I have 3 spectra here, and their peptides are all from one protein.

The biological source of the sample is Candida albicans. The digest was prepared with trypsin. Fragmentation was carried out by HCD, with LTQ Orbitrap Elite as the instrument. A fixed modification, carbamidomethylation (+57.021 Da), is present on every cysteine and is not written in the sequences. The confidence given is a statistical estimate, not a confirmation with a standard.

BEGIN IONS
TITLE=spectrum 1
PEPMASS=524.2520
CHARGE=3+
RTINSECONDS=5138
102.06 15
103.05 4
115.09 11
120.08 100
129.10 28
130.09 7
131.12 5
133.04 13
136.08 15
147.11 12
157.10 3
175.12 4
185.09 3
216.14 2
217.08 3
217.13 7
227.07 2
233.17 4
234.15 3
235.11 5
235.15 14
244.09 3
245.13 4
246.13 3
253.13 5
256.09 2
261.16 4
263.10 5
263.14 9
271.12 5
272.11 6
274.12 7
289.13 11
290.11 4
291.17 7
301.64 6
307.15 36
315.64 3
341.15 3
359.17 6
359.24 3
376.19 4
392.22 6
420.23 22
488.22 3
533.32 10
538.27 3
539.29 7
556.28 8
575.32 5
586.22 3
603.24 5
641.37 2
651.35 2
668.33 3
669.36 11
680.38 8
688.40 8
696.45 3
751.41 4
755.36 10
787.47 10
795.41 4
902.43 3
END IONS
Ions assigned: 147.11 -> y1 +K; 307.15 -> y2 +C; 420.23 -> y3 +L; 533.32 -> y4 +L; 680.38 -> y5 +F; 795.41 -> y6 +D; 289.13 -> b2 +CK; 129.10 -> y1-H2O; 130.09 -> y1-NH3; 290.11 -> y2-NH3; 271.12 -> b2-H2O; 272.11 -> b2-NH3; 315.64 -> b5-NH3(2+); 133.04 -> a1; 217.13 -> int PF-CO; 233.17 -> int FL-CO; 235.11 -> int DF-CO; 244.09 -> int NE; 245.13 -> int PF; 246.13 -> int LC-CO; 261.16 -> int FL; 263.10 -> int DF; 274.12 -> int LC; 359.17 -> int PFN; 376.19 -> int DFL; 488.22 -> int PFNE; 603.24 -> int PFNED; 102.06 -> imm. E; 120.08 -> imm. F
Best candidate: CKPFNEDFLLCK - confident, 99%

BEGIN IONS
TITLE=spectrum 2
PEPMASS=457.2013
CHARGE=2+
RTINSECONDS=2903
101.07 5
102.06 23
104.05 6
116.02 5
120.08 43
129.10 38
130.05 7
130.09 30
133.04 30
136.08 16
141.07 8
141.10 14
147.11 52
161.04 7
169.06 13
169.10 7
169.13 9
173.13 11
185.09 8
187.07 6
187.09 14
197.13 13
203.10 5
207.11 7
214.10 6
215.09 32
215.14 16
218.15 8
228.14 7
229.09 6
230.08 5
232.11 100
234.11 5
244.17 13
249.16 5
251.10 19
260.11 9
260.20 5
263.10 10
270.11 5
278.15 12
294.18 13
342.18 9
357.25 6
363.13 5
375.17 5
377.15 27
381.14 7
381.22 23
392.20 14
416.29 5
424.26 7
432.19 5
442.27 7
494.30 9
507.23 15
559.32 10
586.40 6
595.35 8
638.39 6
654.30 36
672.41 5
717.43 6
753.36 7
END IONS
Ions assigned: 147.11 -> y1 +K; 278.15 -> y2 +M; 392.20 -> y3 +N; 507.23 -> y4 +D; 654.30 -> y5 +F; 753.36 -> y6 +V; 260.11 -> b2 +CV; 129.10 -> y1-H2O; 130.09 -> y1-NH3; 375.17 -> y3-NH3; 133.04 -> a1; 232.11 -> a2; 230.08 -> int DN; 263.10 -> int FD; 377.15 -> int FDN; 104.05 -> imm. M; 120.08 -> imm. F
Best candidate: CVFDNMK - confident, 99%

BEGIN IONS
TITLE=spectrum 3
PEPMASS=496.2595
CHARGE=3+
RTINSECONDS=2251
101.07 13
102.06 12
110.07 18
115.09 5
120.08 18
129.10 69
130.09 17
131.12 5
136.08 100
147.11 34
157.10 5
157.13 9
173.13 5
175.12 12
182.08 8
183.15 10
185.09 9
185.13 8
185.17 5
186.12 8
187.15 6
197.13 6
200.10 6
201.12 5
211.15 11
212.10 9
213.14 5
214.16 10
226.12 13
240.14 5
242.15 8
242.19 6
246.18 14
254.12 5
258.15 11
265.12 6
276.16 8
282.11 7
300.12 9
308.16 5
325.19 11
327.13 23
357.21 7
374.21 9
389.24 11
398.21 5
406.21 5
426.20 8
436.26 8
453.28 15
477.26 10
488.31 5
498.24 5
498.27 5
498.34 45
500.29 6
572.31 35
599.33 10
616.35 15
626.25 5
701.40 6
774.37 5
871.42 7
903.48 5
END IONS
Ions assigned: 147.11 -> y1 +K; 246.18 -> y2 +V; 572.31 -> y5 +PND; 774.37 -> y7 +SD; 871.42 -> y8 +P; 453.28 -> b4; 616.35 -> b5 +Y; 129.10 -> y1-H2O; 130.09 -> y1-NH3; 226.12 -> b2-NH3; 436.26 -> b4-NH3; 282.11 -> int PSD-H2O; 300.12 -> int PSD; 325.19 -> int NPI; 327.13 -> int DPN; 374.21 -> int PIY; 426.20 -> int PNDV; 626.25 -> int PSDPND; 136.08 -> imm. Y
Best candidate: KNPIYPSDPNDVK - confident, 99%
Likely interfering peptide: LKDPQESAQVIEK [z=3] - 242.19 -> b2; 276.16 -> y2; 357.21 -> b3; 389.24 -> y3; 488.31 -> y4; 903.48 -> y8

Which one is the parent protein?
NADH-ubiquinone oxidoreductase (CAALFM_CR02620CA, Q5A222).

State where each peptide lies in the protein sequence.
CKPFNEDFLLCK (50-61), CVFDNMK (124-130), KNPIYPSDPNDVK (146-158).

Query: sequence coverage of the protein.
The protein has 175 residues and they cover 32 of them (18%).